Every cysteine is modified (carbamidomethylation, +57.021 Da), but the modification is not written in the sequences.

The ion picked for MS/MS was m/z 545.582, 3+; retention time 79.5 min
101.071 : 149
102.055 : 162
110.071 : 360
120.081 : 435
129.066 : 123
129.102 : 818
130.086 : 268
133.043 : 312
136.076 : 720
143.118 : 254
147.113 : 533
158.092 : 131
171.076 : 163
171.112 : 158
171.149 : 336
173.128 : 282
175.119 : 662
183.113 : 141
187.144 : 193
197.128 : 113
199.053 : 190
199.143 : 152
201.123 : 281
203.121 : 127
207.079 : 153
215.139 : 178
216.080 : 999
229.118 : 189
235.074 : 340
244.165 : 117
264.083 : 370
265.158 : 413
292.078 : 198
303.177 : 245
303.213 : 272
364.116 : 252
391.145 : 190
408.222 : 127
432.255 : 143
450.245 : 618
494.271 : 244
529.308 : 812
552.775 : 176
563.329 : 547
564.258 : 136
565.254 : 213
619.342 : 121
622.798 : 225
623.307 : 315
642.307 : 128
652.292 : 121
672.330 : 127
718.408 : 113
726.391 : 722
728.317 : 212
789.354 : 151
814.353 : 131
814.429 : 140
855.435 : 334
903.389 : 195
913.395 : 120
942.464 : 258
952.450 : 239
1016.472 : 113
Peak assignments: y1-H2O 129.102, y1 147.113, imm. F 120.081, a2 264.083, imm. H 110.071, a1 133.043, y1-NH3 130.086, y10++ 622.798, b2 292.078, y7 903.389, b3 391.145, imm. E 102.055, y6 789.354, y9-H2O++ 564.258, y11++ 672.330, y3 408.222, y5 652.292, y8 1016.472
Hits:
1) CMVVEINHEDNFK | 0.99
Molecular formula: C69H107N19O23S2
Theoretical neutral mass: 1633.7229 Da
Bond coverage: 8 of 12
Observed mass: 1633.724 Da
Termini: one end was not made by the enzyme

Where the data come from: The peptides come from proteins digested with trypsin.